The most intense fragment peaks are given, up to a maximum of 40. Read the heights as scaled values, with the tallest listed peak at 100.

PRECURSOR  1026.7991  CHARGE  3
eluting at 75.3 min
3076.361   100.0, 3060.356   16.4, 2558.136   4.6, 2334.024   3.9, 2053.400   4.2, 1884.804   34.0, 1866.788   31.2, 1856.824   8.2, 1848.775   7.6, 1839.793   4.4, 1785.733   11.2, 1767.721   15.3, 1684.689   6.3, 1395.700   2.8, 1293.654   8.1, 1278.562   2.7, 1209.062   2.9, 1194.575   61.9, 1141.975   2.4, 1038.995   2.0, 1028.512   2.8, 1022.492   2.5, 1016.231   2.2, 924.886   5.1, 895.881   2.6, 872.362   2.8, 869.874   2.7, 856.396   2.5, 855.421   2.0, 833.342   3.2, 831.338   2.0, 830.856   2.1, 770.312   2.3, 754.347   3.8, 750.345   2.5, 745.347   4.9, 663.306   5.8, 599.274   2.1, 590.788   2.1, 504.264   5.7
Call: QENYKPDNGMTSGDFTVPEITSYGNWK
Chance of being right: 90%
Lower-ranked matches: n/a
From protein: Complement C3 (LOC115208541, A0A674BNZ7)
Protein positions: 179-205
Measured neutral mass: 3077.375 Da
Order not fixed by the main ion series: Q1-K5, P6-T11, S12-F15, P18-T21, S22-Y23, G24-K27
Ions assigned:
3076.361   100.0 ?, 3060.356   16.4 ?, 2558.136   4.6 b23-NH3, 2334.024   3.9 ?, 2053.400   4.2 ?, 1884.804   34.0 b17, 1866.788   31.2 b17-H2O, 1856.824   8.2 ?, 1848.775   7.6 ?, 1839.793   4.4 ?, 1785.733   11.2 b16, 1767.721   15.3 b16-H2O, 1684.689   6.3 b15, 1395.700   2.8 ?, 1293.654   8.1 y11, 1278.562   2.7 b11, 1209.062   2.9 ?, 1194.575   61.9 y10, 1141.975   2.4 ?, 1038.995   2.0 ?, 1028.512   2.8 ?, 1022.492   2.5 ?, 1016.231   2.2 ?, 924.886   5.1 ?, 895.881   2.6 ?, 872.362   2.8 ?, 869.874   2.7 ?, 856.396   2.5 ?, 855.421   2.0 ?, 833.342   3.2 ?, 831.338   2.0 ?, 830.856   2.1 ?, 770.312   2.3 ?, 754.347   3.8 y6, 750.345   2.5 ?, 745.347   4.9 ?, 663.306   5.8 b5, 599.274   2.1 ?, 590.788   2.1 ?, 504.264   5.7 y4

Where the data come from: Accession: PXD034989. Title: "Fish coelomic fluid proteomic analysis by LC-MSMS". Enzyme: trypsin. Note that the instrument was timsTOF Pro.